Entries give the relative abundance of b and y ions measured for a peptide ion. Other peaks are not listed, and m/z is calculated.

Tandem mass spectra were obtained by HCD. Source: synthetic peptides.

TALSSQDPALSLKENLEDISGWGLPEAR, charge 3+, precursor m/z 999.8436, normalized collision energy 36
173.092 999 b2
175.119 310 y1
246.156 434 y2
286.176 320 b3
373.208 144 b4
472.251 858 y4
585.336 142 y5
642.357 626 y6
828.436 195 y7
885.458 498 y8
907.458 71 y16++
972.490 918 y9
1085.574 546 y10
1148.103 181 y21++
1200.601 417 y11
1329.643 333 y12
1442.727 175 y13
1556.770 217 y14
1685.813 143 y15
1813.908 135 y16

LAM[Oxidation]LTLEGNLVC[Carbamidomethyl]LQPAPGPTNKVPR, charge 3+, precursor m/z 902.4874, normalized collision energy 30
175.119 47 y1
185.128 117 b2
272.172 247 y2
332.164 491 b3
371.240 62 y3
406.243 11 y7++
434.754 20 y8++
445.248 86 b4
483.280 436 y9++
499.335 16 y4
518.799 29 y10++
546.296 102 b5
567.325 178 y11++
613.378 34 y5
631.354 28 y12++
659.380 44 b6
687.896 29 y13++
767.912 90 y14++
788.422 49 b7
811.478 42 y7
817.446 87 y15++
845.444 17 b8
868.500 42 y8
873.988 29 y16++
931.009 37 y17++
959.520 289 y18++
965.553 618 y9
1024.041 248 y19++
1036.590 76 y10
1072.571 89 b10
1080.583 210 y20++
1131.107 258 y21++
1133.643 999 y11
1171.639 24 b11
1187.649 129 y22++
1261.167 20 y23++
1261.701 159 y12
1296.685 16 y24++
1374.785 48 y13
1534.816 111 y14
1633.884 31 y15

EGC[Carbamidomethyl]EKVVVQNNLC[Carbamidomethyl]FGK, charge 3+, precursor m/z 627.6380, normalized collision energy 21
147.113 79 y1
187.071 88 b2
204.134 247 y2
347.102 59 b3
351.203 293 y3
369.684 64 y6++
401.692 115 b7++
426.705 135 y7++
451.226 154 b8++
490.735 595 y8++
511.233 550 y4
515.255 220 b9++
540.269 409 y9++
572.277 74 b10++
624.317 623 y5
629.298 154 b11++
639.337 68 y11++
685.840 98 b12++
703.385 89 y12++
738.360 385 y6
767.906 185 y13++
802.376 368 b7
847.921 177 y14++
852.403 999 y7
901.445 231 b8
980.462 466 y8
1029.503 99 b9
1079.530 150 y9

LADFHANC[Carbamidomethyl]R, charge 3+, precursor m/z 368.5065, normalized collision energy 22
175.119 15 y1
185.128 65 b2
292.645 9 b5++
300.155 8 b3
329.148 261 y5++
335.150 12 y2
402.682 244 y6++
449.193 76 y3
460.196 383 y7++
495.714 999 y8++
520.230 211 y4
657.289 55 y5
804.357 10 y6

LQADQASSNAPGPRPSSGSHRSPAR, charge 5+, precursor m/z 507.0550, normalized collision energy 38
172.108 49 y3++
175.119 270 y1
242.150 269 b2
313.187 117 b3
428.214 98 b4
430.241 56 y4
477.747 41 y9++
483.587 182 y14+++
515.938 999 y15+++
539.617 245 y16+++
556.273 132 b5
569.789 143 y11++
577.631 328 y17+++
606.642 637 y18+++
635.653 398 y19+++
659.332 133 y20+++
740.360 63 y22+++
915.417 60 b9